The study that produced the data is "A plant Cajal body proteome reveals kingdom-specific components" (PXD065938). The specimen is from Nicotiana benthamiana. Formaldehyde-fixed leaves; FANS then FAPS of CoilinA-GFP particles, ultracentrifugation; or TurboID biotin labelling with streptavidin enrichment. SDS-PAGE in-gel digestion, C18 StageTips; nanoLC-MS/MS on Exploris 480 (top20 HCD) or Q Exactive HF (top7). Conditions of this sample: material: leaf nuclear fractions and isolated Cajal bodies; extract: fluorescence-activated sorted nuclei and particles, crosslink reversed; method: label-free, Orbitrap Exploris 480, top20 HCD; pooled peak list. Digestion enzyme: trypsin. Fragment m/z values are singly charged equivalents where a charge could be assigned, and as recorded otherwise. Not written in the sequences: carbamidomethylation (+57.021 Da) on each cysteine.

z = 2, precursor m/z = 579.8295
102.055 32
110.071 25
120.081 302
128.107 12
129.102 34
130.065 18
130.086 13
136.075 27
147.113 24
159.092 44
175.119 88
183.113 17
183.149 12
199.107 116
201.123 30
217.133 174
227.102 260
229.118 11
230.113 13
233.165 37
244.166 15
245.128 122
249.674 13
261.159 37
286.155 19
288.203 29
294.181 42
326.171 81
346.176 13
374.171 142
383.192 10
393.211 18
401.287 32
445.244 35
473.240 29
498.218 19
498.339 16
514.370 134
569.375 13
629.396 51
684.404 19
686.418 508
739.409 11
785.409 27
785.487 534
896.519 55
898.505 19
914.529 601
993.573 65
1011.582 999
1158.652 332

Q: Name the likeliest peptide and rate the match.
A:
  FPEVGDLLLR: 99%

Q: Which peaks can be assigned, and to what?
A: [(102.055, "imm(E)"), (120.081, "imm(F)"), (175.119, "y1"), (199.107, "PE-CO internal"), (201.123, "EV-CO internal"), (217.133, "a2"), (227.102, "PE internal"), (229.118, "EV internal"), (245.128, "b2"), (288.203, "y2"), (326.171, "PEV internal"), (346.176, "a3"), (374.171, "b3"), (383.192, "PEVG internal"), (401.287, "y3"), (445.244, "a4"), (473.240, "b4"), (498.218, "PEVGD internal"), (514.370, "y4"), (629.396, "y5"), (686.418, "y6"), (785.487, "y7"), (896.519, "y8-H2O"), (914.529, "y8"), (993.573, "y9-H2O"), (1011.582, "y9"), (1158.652, "precursor")]

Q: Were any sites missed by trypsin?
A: The peptide contains none.